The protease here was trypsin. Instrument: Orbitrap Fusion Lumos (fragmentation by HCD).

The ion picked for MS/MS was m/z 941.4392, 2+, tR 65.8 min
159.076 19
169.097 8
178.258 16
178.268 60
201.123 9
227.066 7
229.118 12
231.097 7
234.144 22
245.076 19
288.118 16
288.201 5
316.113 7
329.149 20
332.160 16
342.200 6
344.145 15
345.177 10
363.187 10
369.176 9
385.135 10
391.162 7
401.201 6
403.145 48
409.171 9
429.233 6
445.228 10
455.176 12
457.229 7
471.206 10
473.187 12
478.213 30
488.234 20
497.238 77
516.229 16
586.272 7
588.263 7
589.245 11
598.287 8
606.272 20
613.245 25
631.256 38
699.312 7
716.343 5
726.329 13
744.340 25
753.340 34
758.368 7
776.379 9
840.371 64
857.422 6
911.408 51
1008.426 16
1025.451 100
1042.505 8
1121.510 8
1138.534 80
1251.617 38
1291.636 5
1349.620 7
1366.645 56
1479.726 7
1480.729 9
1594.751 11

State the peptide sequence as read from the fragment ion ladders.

The neutral mass of the precursor (m/z 941.4392, 2+) is 1880.864 Da.

y series (read from the C-terminus; start 19.018, water plus a proton):
y2 234.144: +215.126 = a gap consistent with K + S
y3 363.187: +129.043 = E
y4 478.213: +115.026 = D
y5 606.272: +128.059 = Q
y6 753.340: +147.068 = F
y7 840.371: +87.031 = S
y8 911.408: +71.037 = A
y9 1025.451: +114.043 = N
y10 1138.534: +113.083 = L/I
y11 1251.617: +113.083 = L/I
y12 1366.645: +115.028 = D
y13 1479.726: +113.081 = L/I
y14 1594.751: +115.025 = D
How far from the last y ion to MH+? 287.12 = a gap consistent with T + W

Beginning at a proton (1.007), read the b ions from the N-terminus:
b2 159.076: +158.069 = a gap consistent with A + S, or G + T
b3 288.118: +129.042 = E
b4 403.145: +115.027 = D
b5 516.229: +113.084 = L/I
b6 631.256: +115.027 = D
b7 744.340: +113.084 = L/I
b8 857.422: +113.082 = L/I
b10 1042.505: +185.083 = a gap consistent with A + N, or G + Q

So far the sequence reads <gap 158.069>EDLDLLNASFQDE<gap 215.126>, with masses in place of the unread parts. Any L could be I.

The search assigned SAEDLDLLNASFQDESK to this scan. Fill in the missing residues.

158.069 = SA (calculated 158.069)
215.126 = SK (calculated 215.127)
Total: 1880.864 Da calculated, 1880.864 Da from the precursor.

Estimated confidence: 0.99
Labelled peaks:
  159.08 b2
  201.12 DL-28 internal
  227.07 ED-18 internal
  229.12 DL internal
  234.14 y2
  245.08 ED internal
  288.12 b3
  316.11 AED internal
  342.20 LDL internal
  344.15 DLD internal
  345.18 y3-18
  363.19 y3
  385.14 b4-18
  391.16 FQD internal
  403.15 b4
  457.23 DLDL internal
  473.19 EDLD internal
  478.21 y4
  488.23 a5
  516.23 b5
  588.26 y5-18
  589.25 y5-17
  606.27 y5
  613.25 b6-18
  631.26 b6
  716.34 a7
  726.33 b7-18
  744.34 b7
  753.34 y6
  840.37 y7
  857.42 b8
  911.41 y8
  1008.43 y9-17
  1025.45 y9
  1042.51 b10
  1121.51 y10-17
  1138.53 y10
  1251.62 y11
  1349.62 y12-17
  1366.65 y12
  1479.73 y13
  1480.73 y13 iso1
  1594.75 y14